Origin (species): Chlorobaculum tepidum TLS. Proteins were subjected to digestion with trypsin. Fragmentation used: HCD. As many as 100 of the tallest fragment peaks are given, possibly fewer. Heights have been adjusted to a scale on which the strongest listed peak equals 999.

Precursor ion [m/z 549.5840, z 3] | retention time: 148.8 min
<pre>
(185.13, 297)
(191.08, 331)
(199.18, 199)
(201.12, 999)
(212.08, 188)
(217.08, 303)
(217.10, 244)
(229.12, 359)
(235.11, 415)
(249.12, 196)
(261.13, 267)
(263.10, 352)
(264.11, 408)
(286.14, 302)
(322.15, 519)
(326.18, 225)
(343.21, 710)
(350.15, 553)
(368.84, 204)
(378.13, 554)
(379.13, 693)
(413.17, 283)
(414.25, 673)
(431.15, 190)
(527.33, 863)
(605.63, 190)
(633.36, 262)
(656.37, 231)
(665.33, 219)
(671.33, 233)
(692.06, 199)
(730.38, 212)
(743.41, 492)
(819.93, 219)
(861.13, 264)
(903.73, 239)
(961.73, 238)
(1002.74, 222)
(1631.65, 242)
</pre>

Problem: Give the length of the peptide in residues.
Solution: Length: 13 residues.

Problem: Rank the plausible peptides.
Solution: YWEDYFSELAPAR
Chance of being right: 90%

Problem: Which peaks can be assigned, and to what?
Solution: a2 (322.15) | y3-NH3 (326.18) | y3 (343.21) | b2 (350.15) | y4 (414.25) | y5 (527.33) | y6 (656.37) | y7 (743.41)

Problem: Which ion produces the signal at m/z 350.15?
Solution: It is b2 at m/z 350.15: the first 2 residues (YW), charge 1+.